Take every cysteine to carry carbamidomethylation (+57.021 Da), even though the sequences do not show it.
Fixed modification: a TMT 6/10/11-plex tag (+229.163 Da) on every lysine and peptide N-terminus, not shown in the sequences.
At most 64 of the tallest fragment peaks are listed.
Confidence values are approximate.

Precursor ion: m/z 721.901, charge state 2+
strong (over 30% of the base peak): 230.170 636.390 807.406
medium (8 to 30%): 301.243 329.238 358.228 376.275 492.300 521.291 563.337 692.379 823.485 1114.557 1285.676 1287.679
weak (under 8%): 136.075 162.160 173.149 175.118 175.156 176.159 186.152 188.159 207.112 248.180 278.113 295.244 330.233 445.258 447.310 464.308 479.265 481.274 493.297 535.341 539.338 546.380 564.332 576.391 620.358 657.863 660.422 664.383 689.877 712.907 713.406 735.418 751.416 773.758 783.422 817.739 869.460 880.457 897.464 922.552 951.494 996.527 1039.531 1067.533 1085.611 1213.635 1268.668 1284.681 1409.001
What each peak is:
y3+: 636.390
b5+: 807.406
tag ion: 230.170
y1+: 376.275
b1+: 329.238
a1+: 301.243
b2+: 492.300
y7+: 1114.557
b4+: 692.379
b3+: 563.337
y4+: 751.416
y6+: 951.494
y5+: 880.457
y2+: 539.338
a3+: 535.341
a4+: 664.383
Imm-Y: 136.075
a2+: 464.308
Sequence: VYAEDPYK - 0.99
Intensity explained: 67% | Species: Felis catus | Residues whose order the peaks leave open: none

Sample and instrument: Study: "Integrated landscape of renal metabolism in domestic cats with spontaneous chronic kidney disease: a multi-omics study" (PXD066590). Source species: Felis catus. Sample details: material: kidney cortex. Peptides were generated by digestion with trypsin. Mass spectrometer used: Orbitrap Fusion Lumos.